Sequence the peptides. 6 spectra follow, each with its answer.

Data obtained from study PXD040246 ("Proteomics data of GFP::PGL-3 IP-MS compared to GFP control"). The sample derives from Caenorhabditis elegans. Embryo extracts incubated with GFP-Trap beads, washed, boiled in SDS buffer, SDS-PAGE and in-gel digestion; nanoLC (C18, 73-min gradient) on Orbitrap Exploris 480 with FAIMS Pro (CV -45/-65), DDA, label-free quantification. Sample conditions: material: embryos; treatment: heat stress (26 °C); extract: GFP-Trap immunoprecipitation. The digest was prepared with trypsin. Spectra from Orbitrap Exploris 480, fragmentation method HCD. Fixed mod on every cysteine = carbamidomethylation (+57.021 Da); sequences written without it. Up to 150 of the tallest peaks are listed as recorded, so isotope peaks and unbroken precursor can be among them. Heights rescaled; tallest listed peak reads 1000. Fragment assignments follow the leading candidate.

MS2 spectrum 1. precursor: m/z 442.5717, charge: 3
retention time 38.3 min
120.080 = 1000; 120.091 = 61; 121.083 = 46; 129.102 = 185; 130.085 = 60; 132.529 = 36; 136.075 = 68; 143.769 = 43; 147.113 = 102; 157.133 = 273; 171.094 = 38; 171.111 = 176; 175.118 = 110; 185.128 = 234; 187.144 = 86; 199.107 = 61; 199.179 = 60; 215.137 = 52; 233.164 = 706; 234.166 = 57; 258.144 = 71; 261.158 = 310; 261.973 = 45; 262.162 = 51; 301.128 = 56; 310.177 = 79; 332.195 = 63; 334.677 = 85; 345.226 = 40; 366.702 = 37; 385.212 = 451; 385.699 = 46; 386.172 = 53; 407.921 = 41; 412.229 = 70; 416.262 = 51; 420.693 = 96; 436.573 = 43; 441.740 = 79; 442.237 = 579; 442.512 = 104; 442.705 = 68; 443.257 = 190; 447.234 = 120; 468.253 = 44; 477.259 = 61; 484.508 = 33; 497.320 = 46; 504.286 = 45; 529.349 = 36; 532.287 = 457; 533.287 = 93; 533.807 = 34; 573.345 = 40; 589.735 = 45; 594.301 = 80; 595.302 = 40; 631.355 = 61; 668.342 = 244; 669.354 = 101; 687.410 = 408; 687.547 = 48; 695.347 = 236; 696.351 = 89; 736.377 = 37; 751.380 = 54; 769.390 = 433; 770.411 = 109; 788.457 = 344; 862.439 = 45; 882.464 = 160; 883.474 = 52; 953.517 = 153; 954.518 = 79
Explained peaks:
147.113 y1
310.177 y2
447.234 y3
594.301 y4
695.347 y5
532.287 b4
631.355 b5
366.702 b6++
129.102 y1-H2O
130.085 y1-NH3
862.439 b7-NH3
120.080 imm. F
136.075 imm. Y
121.083 imm. F iso1
533.287 b4 iso1
595.302 y4 iso1
696.351 y5 iso1
Best match: RLDFVTFHYK
Confidence: 99%
PTMs: none; Chemical formula: C64H92N16O15; Explained intensity: 28%; Cleavages seen: 6 of 9; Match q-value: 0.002; Species: Caenorhabditis elegans

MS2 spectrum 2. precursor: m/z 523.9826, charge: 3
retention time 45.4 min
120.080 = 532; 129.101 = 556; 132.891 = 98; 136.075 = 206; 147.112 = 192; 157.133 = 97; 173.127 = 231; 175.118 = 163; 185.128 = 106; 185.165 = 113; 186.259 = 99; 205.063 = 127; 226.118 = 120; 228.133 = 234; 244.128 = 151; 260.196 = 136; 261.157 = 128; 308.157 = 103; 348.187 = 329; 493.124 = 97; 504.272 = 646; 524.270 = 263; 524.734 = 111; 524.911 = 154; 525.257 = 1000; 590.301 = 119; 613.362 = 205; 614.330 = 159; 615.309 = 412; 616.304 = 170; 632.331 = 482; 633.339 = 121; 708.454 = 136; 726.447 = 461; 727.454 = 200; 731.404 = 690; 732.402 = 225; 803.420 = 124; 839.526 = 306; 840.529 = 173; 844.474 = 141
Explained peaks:
147.112 y1
261.157 y2
348.187 y3
504.272 y5
632.331 y6
731.404 y7
844.474 y8
613.362 b6
726.447 b7
839.526 b8
129.101 y1-H2O
244.128 y2-NH3
614.330 y6-H2O
615.309 y6-NH3
308.157 y6-NH3++
708.454 b7-H2O
157.133 internal-LA-CO
185.128 internal-LA
228.133 internal-NL
633.339 y6 iso1
727.454 b7 iso1
732.402 y7 iso1
840.529 b8 iso1
Best match: VKNLASLIVQGVSNK
Confidence: 99%
PTMs: none; Chemical formula: C69H124N20O21; Explained intensity: 62%; Cleavages seen: 8 of 14; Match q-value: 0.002; Species: Caenorhabditis elegans

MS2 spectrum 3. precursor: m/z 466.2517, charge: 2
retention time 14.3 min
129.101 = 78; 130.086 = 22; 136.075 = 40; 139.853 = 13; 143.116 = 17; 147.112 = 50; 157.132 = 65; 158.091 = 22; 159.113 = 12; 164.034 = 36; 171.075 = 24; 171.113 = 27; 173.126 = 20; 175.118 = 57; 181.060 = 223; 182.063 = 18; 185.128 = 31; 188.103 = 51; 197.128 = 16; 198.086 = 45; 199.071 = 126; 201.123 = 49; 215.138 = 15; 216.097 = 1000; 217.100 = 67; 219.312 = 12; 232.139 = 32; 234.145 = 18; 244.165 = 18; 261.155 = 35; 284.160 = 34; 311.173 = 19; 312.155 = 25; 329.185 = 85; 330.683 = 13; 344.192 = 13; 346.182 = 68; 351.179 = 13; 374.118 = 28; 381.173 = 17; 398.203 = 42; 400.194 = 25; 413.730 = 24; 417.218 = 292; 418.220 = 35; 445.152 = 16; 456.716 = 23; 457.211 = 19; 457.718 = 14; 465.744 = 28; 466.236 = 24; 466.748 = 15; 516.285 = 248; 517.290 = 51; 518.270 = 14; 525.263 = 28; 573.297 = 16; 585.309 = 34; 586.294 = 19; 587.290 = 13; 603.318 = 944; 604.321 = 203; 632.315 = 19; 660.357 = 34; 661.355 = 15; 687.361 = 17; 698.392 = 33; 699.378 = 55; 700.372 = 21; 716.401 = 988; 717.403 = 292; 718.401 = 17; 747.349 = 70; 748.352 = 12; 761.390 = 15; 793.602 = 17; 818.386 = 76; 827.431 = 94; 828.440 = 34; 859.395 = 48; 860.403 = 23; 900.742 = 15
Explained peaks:
175.118 y1
232.139 y2
346.182 y3
417.218 y4
516.285 y5
603.318 y6
716.401 y7
216.097 b2
158.091 y1-NH3
400.194 y4-NH3
585.309 y6-H2O
586.294 y6-NH3
698.392 y7-H2O
699.378 y7-NH3
827.431 y8-NH3
413.730 y8-H2O++
198.086 b2-H2O
199.071 b2-NH3
311.173 b3-H2O
312.155 b3-NH3
398.203 b4-H2O
188.103 a2
143.116 internal-VA-CO
171.113 internal-VA
173.126 internal-LS-CO
201.123 internal-LS
217.100 b2 iso1
418.220 y4 iso1
517.290 y5 iso1
604.321 y6 iso1
717.403 y7 iso1
718.401 y7 iso2
828.440 y8-NH3 iso1
Best match: SQLSVANGR
Confidence: 99%
PTMs: none; Chemical formula: C37H66N14O14; Explained intensity: 77%; Cleavages seen: 7 of 8; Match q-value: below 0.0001; Species: Caenorhabditis elegans

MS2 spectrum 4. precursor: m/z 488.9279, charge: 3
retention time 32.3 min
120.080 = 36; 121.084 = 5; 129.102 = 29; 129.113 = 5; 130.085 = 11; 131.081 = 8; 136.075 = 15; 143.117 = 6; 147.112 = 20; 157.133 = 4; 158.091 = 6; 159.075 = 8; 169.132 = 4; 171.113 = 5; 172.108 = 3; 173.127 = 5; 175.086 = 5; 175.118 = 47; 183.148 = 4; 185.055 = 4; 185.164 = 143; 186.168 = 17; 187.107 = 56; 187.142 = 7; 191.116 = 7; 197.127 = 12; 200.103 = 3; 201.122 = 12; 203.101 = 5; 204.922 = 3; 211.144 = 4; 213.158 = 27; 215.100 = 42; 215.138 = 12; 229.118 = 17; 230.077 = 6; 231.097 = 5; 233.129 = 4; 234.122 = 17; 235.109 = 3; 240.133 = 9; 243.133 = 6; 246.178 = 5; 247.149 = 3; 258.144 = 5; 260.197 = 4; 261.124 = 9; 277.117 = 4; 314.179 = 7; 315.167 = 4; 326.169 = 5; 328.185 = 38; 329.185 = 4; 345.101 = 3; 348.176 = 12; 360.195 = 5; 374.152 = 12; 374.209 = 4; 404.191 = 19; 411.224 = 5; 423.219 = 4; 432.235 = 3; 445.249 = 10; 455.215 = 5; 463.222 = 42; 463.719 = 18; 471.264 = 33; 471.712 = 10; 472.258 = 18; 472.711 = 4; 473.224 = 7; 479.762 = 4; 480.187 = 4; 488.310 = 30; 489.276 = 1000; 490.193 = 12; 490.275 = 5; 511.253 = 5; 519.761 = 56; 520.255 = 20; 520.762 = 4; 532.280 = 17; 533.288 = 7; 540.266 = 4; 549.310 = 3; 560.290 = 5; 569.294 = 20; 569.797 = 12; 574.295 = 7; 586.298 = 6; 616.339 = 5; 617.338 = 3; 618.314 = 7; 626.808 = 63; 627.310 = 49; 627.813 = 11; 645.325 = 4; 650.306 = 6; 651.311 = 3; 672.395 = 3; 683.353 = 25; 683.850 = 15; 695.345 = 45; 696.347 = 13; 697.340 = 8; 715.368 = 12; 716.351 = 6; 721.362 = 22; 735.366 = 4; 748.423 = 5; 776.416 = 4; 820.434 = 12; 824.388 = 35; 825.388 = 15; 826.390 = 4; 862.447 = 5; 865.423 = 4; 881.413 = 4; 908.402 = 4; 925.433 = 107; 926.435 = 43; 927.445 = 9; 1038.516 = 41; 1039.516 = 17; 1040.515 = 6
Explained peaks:
175.118 y1
404.191 y3
532.280 y4
695.345 y5
348.176 y5++
824.388 y6
925.433 y7
463.222 y7++
1038.516 y8
519.761 y8++
569.294 y9++
626.808 y10++
683.353 y11++
213.158 b2
328.185 b3
158.091 y1-NH3
908.402 y7-NH3
511.253 y8-NH3++
560.290 y9-H2O++
185.164 a2
187.107 internal-DV-CO
187.142 internal-IT-CO
197.127 internal-IT-H2O
201.122 internal-ID-CO
203.101 internal-TE-CO
215.100 internal-DV
215.138 internal-IT
229.118 internal-ID
230.077 internal-ND
231.097 internal-TE
129.113 imm. R
136.075 imm. Y
186.168 a2 iso1
329.185 b3 iso1
463.719 y7++ iso1
533.288 y4 iso1
569.797 y9++ iso1
627.310 y10++ iso1
627.813 y10++ iso2
683.850 y11++ iso1
696.347 y5 iso1
825.388 y6 iso1
826.390 y6 iso2
926.435 y7 iso1
927.445 y7 iso2
1039.516 y8 iso1
1040.515 y8 iso2
Best match: VIDVITEYKNDR
Confidence: 99%
PTMs: none; Chemical formula: C64H105N17O22; Explained intensity: 43%; Cleavages seen: 10 of 11; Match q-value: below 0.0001; Species: Caenorhabditis elegans

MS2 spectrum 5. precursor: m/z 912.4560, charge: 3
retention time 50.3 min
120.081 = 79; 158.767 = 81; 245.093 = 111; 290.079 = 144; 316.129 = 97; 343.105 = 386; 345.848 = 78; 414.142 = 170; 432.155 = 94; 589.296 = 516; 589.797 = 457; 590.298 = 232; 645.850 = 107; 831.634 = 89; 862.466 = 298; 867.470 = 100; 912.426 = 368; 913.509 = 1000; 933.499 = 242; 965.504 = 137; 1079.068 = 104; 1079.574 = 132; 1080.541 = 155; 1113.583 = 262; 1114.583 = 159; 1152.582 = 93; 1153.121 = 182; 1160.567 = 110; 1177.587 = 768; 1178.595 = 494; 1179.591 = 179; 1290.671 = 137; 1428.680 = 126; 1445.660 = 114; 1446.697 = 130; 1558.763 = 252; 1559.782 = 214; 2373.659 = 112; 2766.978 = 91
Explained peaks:
862.466 y7
933.499 y8
1080.541 y9
1177.587 y10
589.296 y10++
1290.671 y11
1079.068 y19++
290.079 b2
432.155 b4
1558.763 b14
1113.583 y10-CH4SO
1160.567 y10-NH3
343.105 b3-H2O
414.142 b4-H2O
245.093 internal-PM[Oxidation]
316.129 internal-PM[Oxidation]A
120.081 imm. F
589.797 y10++ iso1
590.298 y10++ iso2
1079.574 y19++ iso1
1114.583 y10-CH4SO iso1
1178.595 y10 iso1
1179.591 y10 iso2
Best match: ECAAFLDRPQASVLPM[Oxidation]APYNLVEK
Confidence: 90%
PTMs: oxidation on M16; Chemical formula: C121H191N31O37S2; Explained intensity: 65%; Cleavages seen: 8 of 23; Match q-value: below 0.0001; Species: Caenorhabditis elegans

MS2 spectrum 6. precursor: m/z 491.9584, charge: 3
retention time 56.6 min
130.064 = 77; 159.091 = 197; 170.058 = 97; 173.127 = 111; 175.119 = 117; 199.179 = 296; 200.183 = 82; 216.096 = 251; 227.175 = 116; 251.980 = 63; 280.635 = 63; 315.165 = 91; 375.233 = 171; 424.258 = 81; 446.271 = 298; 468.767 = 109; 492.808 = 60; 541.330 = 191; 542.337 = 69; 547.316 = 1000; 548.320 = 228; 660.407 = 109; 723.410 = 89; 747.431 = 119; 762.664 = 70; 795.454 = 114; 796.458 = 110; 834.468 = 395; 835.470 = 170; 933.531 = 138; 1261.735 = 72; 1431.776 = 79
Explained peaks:
175.119 y1
375.233 y3
446.271 y4
547.316 y5
660.407 y6
747.431 y7
834.468 y8
933.531 y9
227.175 b2
541.330 b5
424.258 b4-H2O
199.179 a2
216.096 internal-SQ
315.165 internal-SQV
200.183 a2 iso1
542.337 b5 iso1
548.320 y5 iso1
835.470 y8 iso1
Best match: IISQVVSSITASLR
Confidence: 99%
PTMs: none; Chemical formula: C64H116N18O21; Explained intensity: 75%; Cleavages seen: 9 of 13; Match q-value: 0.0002